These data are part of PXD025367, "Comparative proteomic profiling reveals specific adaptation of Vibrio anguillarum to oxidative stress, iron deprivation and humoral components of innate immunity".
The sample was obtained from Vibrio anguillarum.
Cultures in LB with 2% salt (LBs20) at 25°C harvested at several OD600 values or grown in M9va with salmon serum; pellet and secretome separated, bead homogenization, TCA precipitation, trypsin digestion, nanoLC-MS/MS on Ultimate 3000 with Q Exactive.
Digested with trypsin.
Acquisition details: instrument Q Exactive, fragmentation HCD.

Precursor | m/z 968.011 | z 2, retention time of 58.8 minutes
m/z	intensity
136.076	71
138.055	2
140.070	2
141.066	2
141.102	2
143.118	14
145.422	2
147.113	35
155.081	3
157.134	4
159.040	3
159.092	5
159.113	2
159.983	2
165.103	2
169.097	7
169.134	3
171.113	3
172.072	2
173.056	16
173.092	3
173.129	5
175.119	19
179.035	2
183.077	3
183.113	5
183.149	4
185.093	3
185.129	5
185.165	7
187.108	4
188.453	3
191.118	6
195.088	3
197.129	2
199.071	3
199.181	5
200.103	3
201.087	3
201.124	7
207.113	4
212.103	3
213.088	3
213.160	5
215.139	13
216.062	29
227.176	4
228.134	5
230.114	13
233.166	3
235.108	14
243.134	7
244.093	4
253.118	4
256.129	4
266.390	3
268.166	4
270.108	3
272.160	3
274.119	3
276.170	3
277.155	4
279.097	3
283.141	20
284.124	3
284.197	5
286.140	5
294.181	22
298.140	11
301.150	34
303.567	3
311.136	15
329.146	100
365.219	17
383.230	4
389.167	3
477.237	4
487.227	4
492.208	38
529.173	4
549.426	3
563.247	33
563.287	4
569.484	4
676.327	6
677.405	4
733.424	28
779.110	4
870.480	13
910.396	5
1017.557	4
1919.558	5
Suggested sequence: [Carbamyl]-DGIYALELFHGPTLAFK (90%)
Modifications: carbamylation on the N-terminus; Formula: C92H135N21O25; Theoretical neutral mass: 1933.9938 Da; Bond coverage: 12 of 16; Neutral mass: 1934.007 Da
Fragment matches:
imm(Y)	136.076
GI-CO internal	143.118
y1	147.113
GP internal	155.081
AL-CO internal	157.134
b1	159.040
GI internal	171.113
AL internal	185.129
HG internal	195.088
TL-H2O internal	197.129
YA-CO internal	207.113
TL internal	215.139
b2	216.062
YA internal	235.108
LE internal	243.134
GPT internal	256.129
y2-H2O	276.170
y2-NH3	277.155
y2	294.181
a3	301.150
b3-H2O	311.136
b3	329.146
y3	365.219
PTLA internal	383.230
YALE internal	477.237
b4	492.208
b5	563.247
b6	676.327
y7	733.424
y8	870.480
y9	1017.557